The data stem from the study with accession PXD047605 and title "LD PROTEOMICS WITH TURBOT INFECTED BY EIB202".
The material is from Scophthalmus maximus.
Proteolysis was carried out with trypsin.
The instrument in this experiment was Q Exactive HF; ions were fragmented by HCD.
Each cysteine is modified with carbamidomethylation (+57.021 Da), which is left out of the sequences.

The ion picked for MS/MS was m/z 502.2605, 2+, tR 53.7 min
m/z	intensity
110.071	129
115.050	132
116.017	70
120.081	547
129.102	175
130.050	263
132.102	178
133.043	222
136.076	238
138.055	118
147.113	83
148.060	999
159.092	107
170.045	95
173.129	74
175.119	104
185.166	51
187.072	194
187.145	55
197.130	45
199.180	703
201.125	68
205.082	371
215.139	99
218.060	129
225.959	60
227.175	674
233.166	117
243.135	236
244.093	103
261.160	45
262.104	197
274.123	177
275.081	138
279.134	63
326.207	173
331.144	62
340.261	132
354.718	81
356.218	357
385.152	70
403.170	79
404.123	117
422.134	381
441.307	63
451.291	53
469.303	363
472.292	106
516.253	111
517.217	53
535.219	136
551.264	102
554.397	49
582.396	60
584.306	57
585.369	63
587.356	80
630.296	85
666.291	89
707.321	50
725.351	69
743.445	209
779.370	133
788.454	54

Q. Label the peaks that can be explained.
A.
y1 +E	148.060
y2 +G	205.082
y3 +G	262.104
y4 +C	422.134
y5 +L	535.219
b2 +IL	227.175
b3 +L	340.261
b4 +E	469.303
y1-H2O	130.050
y2-H2O	187.072
y3-H2O	244.093
y4-H2O	404.123
b4-H2O	451.291
a2	199.180
a4	441.307
GG internal	115.050
LE-CO internal	215.139
CG internal	218.060
LE internal	243.135
LC internal	274.123
CGG internal	275.081
LCG internal	331.144
LLE internal	356.218
imm. C(cam)	133.043

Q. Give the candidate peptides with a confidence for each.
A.
* ILLELCGGE - near certain, 99%

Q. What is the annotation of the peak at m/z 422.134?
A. What appears at m/z 422.134 is y4, namely the last 4 residues (CGGE), charge 1+.